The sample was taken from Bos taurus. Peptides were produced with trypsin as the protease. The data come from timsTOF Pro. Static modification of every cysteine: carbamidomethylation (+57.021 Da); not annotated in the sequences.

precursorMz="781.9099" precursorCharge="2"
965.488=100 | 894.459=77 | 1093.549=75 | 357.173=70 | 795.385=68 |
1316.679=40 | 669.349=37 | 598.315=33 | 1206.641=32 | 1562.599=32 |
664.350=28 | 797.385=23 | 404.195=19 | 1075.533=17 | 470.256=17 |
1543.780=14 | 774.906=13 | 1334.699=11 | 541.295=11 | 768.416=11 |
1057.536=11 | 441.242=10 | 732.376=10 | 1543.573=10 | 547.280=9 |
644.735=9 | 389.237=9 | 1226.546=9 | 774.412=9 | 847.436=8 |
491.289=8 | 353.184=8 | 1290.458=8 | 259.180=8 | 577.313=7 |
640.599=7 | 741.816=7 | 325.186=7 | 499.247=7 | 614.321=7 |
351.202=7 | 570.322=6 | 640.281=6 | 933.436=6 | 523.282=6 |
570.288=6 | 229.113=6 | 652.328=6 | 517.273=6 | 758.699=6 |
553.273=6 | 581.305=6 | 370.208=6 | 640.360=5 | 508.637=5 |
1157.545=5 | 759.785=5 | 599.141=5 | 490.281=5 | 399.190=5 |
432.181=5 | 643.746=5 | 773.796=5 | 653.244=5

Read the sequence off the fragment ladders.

Neutral mass 1561.805 Da (precursor m/z 781.9099, 2+).

Here is the y series, read from the C-terminus and starting from water plus a proton (19.018):
y? 389.237: +370.219 = a gap, left open
y? 490.281: +101.044 = T
y? 577.313: +87.032 = S
y? 664.350: +87.037 = S
y? 795.385: +131.035 = M
y? 894.459: +99.074 = V
y? 965.488: +71.029 = A
y? 1093.549: +128.061 = Q
y? 1206.641: +113.092 = L/I
y? 1334.699: +128.058 = Q
Delta (MH+ - last y): 228.11 = tentatively D + L/I, or E + V, order unknown

For the b series, read from the N-terminus and start from a proton (1.007):
b2 229.113: +228.106 = tentatively D + L/I, or E + V, or M + P, or N + N, order unknown
b3 357.173: +128.060 = Q
b4 470.256: +113.083 = L/I
b5 598.315: +128.059 = Q
b6 669.349: +71.034 = A
b7 768.416: +99.067 = V

Putting the steps together: [228.106 Da]QLQAVMSST[370.219 Da]. This is not a full sequence. Mass does not tell L from I, so L stands for either.

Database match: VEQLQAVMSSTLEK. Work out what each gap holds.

228.106 = VE (calculated 228.111)
370.219 = LEK (calculated 370.222)
The whole peptide comes to 1561.802 Da, against 1561.805 measured.

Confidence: very strong
Peak assignments: 229.113 (b2), 357.173 (b3), 370.208 (int. QLQ), 389.237 (y3), 441.242 (int. QLQA), 470.256 (b4), 490.281 (y4), 499.247 (int. EQLQ), 547.280 (y10 2+), 570.322 (a5), 577.313 (y5), 598.315 (b5), 652.328 (b6-NH3), 664.350 (y6), 669.349 (b6), 732.376 (y13 2+), 768.416 (b7), 795.385 (y7), 894.459 (y8), 965.488 (y9), 1075.533 (y10-H2O), 1093.549 (y10), 1157.545 (b11-NH3), 1206.641 (y11), 1316.679 (y12-H2O), 1334.699 (y12)